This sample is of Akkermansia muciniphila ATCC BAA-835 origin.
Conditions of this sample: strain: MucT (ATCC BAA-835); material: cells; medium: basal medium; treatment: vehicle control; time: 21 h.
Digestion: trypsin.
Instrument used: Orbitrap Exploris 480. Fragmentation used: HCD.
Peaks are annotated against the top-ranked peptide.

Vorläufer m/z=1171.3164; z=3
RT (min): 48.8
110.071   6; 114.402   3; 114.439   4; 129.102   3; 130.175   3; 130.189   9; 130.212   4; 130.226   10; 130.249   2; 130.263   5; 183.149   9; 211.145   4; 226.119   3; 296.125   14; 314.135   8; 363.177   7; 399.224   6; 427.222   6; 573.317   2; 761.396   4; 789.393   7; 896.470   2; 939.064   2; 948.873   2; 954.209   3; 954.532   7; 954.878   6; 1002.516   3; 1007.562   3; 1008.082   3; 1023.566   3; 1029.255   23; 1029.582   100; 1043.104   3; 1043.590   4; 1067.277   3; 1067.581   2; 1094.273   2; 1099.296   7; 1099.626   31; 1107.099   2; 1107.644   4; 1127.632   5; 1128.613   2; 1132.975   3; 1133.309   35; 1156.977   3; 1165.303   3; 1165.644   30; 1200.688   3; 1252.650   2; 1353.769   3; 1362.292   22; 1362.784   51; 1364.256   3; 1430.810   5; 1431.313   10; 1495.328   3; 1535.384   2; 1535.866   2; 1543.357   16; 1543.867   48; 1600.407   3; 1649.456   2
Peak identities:
939.064,y17^2+
1007.562,y18^2+
1043.104,y19^2+
1362.292,y24^2+
1430.810,y25^2+
1543.357,y27^2+
1099.296,y29^3+
1132.975,y30^3+
314.135,b3
427.222,b4
789.393,b7
896.470,b15^2+
1353.769,y24-NH3^2+
296.125,b3-H2O
399.224,a4
761.396,a7
1165.303,precursor-H2O^3+
1165.644,precursor-NH3^3+
363.177,int(PQH)
573.317,int(PIPQH)
110.071,imm(H)
1362.784,y24^2+ isotope
1431.313,y25^2+ isotope
1543.867,y27^2+ isotope
Potential peptides:
* DTPIPQHPNLWKAHRPTLESIAASIRHLLSI | 0.90
Elemental formula: C159H255N47O43
Theoretical neutral mass: 3510.9212 Da
Share of listed intensity explained: 45%
Bond coverage: 10 of 30
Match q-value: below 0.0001
Source protein: Transketolase central region (Amuc_0886, B2UQI4)
Taxon: Akkermansia muciniphila
Neutral mass: 3510.927 Da
Residues whose order the peaks leave open: P5-Q6, P8-K12, P16-I31